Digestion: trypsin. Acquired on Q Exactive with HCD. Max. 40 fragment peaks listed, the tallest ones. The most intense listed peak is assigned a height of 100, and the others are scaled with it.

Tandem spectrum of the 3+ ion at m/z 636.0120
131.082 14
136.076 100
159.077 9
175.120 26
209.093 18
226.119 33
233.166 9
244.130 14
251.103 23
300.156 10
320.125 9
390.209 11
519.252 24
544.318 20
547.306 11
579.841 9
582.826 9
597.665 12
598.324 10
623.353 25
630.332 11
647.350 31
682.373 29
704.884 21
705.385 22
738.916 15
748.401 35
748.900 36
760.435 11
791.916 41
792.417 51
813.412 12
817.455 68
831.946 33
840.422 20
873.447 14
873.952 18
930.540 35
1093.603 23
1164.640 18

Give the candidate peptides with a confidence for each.
1) DKGEIAQAYIGLKETNR, 90%

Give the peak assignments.
136.08  Imm-Y
175.12  y1
226.12  b2-H2O
244.13  b2
300.16  GEI internal
390.21  y3
519.25  y4
547.31  y9++
582.83  y10++
597.67  y16+++
630.33  b12++
647.35  y5
682.37  y12++
738.92  y13++
760.44  y6
813.41  b8
817.46  y7
831.95  y15++
930.54  y8
1093.60  y9
1164.64  y10